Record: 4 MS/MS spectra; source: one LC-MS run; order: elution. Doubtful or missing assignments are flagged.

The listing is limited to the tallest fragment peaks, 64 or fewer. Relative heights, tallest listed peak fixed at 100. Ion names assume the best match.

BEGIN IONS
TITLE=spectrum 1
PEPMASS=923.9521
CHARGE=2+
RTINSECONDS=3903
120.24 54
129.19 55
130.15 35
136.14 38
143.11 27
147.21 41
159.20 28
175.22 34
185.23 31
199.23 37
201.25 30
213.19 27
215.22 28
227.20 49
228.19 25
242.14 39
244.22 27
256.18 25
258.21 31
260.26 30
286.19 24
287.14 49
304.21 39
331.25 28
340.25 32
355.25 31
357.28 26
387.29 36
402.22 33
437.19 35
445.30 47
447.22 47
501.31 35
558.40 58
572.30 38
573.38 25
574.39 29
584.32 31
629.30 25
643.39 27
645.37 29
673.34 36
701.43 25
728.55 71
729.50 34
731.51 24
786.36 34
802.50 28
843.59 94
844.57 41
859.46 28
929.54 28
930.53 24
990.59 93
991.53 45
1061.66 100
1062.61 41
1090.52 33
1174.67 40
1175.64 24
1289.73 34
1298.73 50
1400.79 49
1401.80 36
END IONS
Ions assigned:
147.21  y1 +K
260.26  y2 +I
331.25  y3 +A
445.30  y4 +N
558.40  y5 +I
728.55  y7 +GI
843.59  y8 +N(deam)
990.59  y9 +F
1061.66  y10 +A
1174.67  y11 +L
1400.79  y13 +PE
287.14  b4
447.22  b5 +C(cam)
673.34  b7 +PE
786.36  b8 +L
1289.73  b13
129.19  y1-H2O
242.14  y2-H2O
643.39  y12-H2O 2+
645.37  a7
120.24  imm F
729.50  y7 isotope
844.57  y8 isotope
991.53  y9 isotope
1062.61  y10 isotope
1175.64  y11 isotope
1401.80  y13 isotope
Proposed sequence: GGGDC(cam)PELAFN(deam)GIINAIK
Posterior probability: 0.99
Calculated mass: 1845.8931 Da
Residues whose order the peaks leave open: G1-D4, P6-E7, G12-I13

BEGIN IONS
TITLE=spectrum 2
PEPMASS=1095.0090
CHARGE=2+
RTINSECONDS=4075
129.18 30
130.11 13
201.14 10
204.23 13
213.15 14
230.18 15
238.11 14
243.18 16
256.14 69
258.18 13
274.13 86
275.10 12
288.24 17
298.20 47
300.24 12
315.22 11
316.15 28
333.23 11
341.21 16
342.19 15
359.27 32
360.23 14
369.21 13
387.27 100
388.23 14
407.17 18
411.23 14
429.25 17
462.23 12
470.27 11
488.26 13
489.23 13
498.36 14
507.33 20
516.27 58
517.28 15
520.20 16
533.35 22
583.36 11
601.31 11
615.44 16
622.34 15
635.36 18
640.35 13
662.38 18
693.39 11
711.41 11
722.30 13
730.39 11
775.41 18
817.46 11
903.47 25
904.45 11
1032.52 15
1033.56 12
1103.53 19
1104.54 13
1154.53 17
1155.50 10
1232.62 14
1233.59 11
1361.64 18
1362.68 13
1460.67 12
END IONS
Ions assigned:
204.23  y2 +GK
333.23  y3 +E
462.23  y4 +E
533.35  y5 +A
662.38  y6 +E
775.41  y7 +L
903.47  y9 +GA
1032.52  y10 +E
1103.53  y11 +A
1232.62  y12 +E
1361.64  y13 +E
1460.67  y14 +V
316.15  b2 +(cam)-EE
429.25  b3 +L
129.18  y1-H2O
315.22  y3-H2O
516.27  y5-NH3
298.20  b2-H2O
411.23  b3-H2O
640.35  b5-H2O
711.41  b6-H2O
288.24  a2
517.28  y5-NH3 isotope
904.45  y9 isotope
1033.56  y10 isotope
1104.54  y11 isotope
1233.59  y12 isotope
1362.68  y13 isotope
Proposed sequence: (cam)-EELQTAVEEAEGALEAEEGK
Posterior probability: 0.30
Could also be: EE(cam)LQTAVEEAEGALEAEEGK, probability 0.25; E(cam)ELQTAVEEAEGALEAEEGK, probability 0.20

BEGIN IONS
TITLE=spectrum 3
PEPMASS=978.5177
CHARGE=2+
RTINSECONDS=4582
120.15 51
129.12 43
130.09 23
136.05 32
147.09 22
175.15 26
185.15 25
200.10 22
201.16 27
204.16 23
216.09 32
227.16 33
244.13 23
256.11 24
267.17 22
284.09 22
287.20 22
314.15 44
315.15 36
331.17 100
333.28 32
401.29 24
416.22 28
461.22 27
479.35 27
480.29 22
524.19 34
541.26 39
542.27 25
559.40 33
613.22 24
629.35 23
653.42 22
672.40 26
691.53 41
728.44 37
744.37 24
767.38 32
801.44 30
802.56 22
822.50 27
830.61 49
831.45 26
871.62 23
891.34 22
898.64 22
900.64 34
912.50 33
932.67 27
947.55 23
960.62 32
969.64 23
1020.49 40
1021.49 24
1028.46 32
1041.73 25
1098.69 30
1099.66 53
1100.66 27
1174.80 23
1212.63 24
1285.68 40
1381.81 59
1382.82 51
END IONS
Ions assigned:
147.09  y1 +K
333.28  y2 +E(cam)
559.40  y4 +LI
672.40  y5 +L
801.44  y6 +E
900.64  y7 +V
1028.46  y8 +Q
1099.66  y9 +A
1212.63  y10 +L
728.44  y12 2+ +QD
216.09  b2 +SQ
331.17  b3 +D
629.35  b6 +IGQ
744.37  b7 +D
129.12  y1-H2O
314.15  b3-NH3
416.22  a4
969.64  precursor-H2O 2+
1100.66  y9 isotope
Proposed sequence: SQDIGQDLAQVELLIE(cam)K
Posterior probability: 0.75

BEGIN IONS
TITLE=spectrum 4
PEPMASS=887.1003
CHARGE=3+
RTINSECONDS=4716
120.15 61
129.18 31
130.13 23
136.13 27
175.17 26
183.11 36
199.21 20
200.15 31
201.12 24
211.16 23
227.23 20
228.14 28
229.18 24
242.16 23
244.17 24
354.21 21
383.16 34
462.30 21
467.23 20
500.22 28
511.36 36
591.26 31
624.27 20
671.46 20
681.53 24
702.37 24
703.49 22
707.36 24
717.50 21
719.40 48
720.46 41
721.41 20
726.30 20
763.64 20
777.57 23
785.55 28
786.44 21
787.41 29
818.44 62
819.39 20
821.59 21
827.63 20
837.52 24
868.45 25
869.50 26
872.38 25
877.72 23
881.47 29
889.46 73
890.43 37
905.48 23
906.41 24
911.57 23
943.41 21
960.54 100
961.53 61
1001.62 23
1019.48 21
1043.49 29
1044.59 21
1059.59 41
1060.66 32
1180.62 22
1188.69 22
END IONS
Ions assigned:
175.17  y1 +R
462.30  y4 +EAS
719.40  y6 +QE
818.44  y7 +V
889.46  y8 +A
960.54  y9 +A
1059.59  y10 +V
1188.69  y11 +E
785.55  y15 2+
877.72  y17 2+ +LA
228.14  b2 +NL
906.41  b8
1019.48  b9 +L
244.17  y2-H2O
211.16  b2-NH3
200.15  a2
591.26  y5 or b5
702.37  b6-H2O or y6-NH3
881.47  precursor-H2O 3+
120.15  imm F
819.39  y7 isotope
890.43  y8 isotope
961.53  y9 isotope
1060.66  y10 isotope
Proposed sequence: NLQ(deam)SFEADLAPLGNEVAAVQEEASR
Posterior probability: 0.50
Could also be: N(deam)LQSFEADLAPLGNEVAAVQEEASR, probability 0.35

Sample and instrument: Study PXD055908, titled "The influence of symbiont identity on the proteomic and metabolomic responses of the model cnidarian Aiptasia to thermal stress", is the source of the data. The sample derives from Exaiptasia diaphana. The study asks how the identity of the dinoflagellate symbiont (native Breviolum minutum versus non-native Symbiodinium microadriaticum or Durusdinium trenchii) shapes the host proteome and metabolome response of the anemone Aiptasia to heat stress. Inoculated anemones were kept at control temperature or ramped to 32 °C, with 5 replicate jars per symbiont and temperature, and the host fraction was analysed. Experimental condition: material: host tissue fraction (symbionts removed). Protein cleavage by trypsin. Acquired on Orbitrap Fusion Lumos with HCD. Fragment tolerance: 0.5 m/z.